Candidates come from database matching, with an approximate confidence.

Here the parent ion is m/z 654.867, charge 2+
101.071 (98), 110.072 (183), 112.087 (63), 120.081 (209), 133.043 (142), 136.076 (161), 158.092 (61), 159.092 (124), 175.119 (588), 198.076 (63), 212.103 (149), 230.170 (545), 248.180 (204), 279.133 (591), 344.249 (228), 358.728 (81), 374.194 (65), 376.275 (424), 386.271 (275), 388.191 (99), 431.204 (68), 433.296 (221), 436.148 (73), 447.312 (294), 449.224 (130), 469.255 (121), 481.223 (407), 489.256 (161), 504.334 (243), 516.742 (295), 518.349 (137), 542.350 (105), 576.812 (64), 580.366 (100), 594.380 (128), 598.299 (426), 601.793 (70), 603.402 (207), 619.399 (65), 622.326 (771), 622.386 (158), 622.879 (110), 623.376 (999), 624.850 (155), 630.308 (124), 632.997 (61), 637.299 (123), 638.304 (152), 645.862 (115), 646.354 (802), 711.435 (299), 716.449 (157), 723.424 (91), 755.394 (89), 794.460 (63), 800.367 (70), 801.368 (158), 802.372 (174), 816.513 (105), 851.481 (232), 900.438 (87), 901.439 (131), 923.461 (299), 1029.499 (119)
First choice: [TMT6plex]-RPIDEFFR
Match confidence: 0.95
Formula: C58[13C]4H94N15[15N]O15; Theoretical neutral mass: 1307.7189 Da; Share of listed intensity explained: 29%; Bonds covered: 4 of 7; Order not fixed by the main ion series: P2-D4
Peak identities: 112.087 = imm(R-NH3) | 120.081 = imm(F) | 158.092 = y1-NH3 | 175.119 = y1 | 230.170 = cleaved tag | 386.271 = b1 | 469.255 = y3 | 598.299 = y4 | 645.862 = parent-H2O²⁺ | 646.354 = parent-NH3²⁺ | 711.435 = b4 | 923.461 = y7

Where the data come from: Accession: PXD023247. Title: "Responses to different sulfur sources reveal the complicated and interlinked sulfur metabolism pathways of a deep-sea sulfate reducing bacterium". organism=Oceanidesulfovibrio marinus. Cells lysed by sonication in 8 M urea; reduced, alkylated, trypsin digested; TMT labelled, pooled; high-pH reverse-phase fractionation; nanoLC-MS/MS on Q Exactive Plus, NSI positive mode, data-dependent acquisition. Experimental condition: run type: fraction series; strain: CS1; material: cells. Proteins were subjected to digestion with trypsin. The instrument in this experiment was Q Exactive Plus; ions were fragmented by HCD.